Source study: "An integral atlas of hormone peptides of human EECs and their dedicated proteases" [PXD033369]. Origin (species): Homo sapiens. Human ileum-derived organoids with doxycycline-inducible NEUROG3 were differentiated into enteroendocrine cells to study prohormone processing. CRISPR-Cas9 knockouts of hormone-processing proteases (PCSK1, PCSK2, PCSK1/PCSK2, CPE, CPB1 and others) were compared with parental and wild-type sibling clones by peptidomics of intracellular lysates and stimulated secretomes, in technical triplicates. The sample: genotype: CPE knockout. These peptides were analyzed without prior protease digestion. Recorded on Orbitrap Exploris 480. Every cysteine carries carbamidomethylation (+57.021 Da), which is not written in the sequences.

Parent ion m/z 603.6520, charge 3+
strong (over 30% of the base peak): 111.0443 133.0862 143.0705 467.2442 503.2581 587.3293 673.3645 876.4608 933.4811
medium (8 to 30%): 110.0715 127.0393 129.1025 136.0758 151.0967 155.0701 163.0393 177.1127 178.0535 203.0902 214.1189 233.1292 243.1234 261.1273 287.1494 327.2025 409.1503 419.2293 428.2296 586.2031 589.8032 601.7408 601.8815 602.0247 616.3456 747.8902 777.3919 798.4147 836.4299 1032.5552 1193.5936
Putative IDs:
1. VNTPEHVVPYGLGSPRS, 99%
Modified residues: none; Theoretical neutral mass: 1807.9217 Da; Precursor mass error: +6.9 ppm; Cleavages seen: 8 of 16; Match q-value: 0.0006; Protein: Endothelin-1 (EDN1, P05305); Residues whose order the peaks leave open: V1-N2, P4-V7, G13-S17
Annotation: 110.07 (immonium H); 136.08 (immonium Y); 214.12 (b2); 428.23 (y4-H2O); 467.24 (y9 2+); 503.26 (y5); 616.35 (y6); 673.36 (y7); 747.89 (y14 2+); 777.39 (b7); 798.41 (y15 2+); 836.43 (y8); 876.46 (b8); 933.48 (y9); 1032.56 (y10); 1193.59 (b11)